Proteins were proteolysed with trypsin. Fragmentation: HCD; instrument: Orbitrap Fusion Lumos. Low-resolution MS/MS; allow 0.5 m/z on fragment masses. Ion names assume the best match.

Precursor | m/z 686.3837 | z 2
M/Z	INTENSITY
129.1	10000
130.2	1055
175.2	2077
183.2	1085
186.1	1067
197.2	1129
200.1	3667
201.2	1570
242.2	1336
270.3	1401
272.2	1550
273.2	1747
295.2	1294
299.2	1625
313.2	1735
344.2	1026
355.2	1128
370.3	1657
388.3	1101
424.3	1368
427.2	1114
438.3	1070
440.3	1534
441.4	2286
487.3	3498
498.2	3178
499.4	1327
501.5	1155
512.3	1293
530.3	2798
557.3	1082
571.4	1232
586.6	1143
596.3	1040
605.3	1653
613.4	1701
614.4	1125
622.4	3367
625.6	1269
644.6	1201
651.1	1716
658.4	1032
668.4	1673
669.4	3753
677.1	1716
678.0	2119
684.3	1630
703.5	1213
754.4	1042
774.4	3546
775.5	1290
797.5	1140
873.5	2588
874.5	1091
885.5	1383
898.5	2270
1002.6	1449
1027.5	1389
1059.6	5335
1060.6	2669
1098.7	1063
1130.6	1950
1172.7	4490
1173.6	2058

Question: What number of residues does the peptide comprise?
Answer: The peptide is 13 residues long.

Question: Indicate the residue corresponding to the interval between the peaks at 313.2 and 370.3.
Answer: Between the peaks lies a gap of 57.1, matching glycine (G), for which the residue mass is 57.0.

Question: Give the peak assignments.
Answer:
y10+: 1059.6
y11+: 1172.7
b7+: 669.4
b2+: 200.1
y7+: 774.4
y4+: 487.3
y10++: 530.3
y10+ isotope: 1060.6
y8+: 873.5
y1+: 175.2
y11+ isotope: 1173.6
b3+: 313.2
y12++: 651.1
b4+: 370.3
y2+: 272.2
y9+: 1002.6
b9+: 885.5
b3-H2O+: 295.2
y7+ isotope: 775.5
y6+: 703.5
y8+ isotope: 874.5
b2-NH3+: 183.2

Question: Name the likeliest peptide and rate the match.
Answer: AKLGEVATDSKPR - confident, 99%

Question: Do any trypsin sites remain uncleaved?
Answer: Yes: after K2 (1 in all).

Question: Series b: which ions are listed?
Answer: b2, b3, b4, b7 and b9.

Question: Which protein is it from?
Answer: Probable protease SohB (sohB, P0AG14), residues 90 to 102.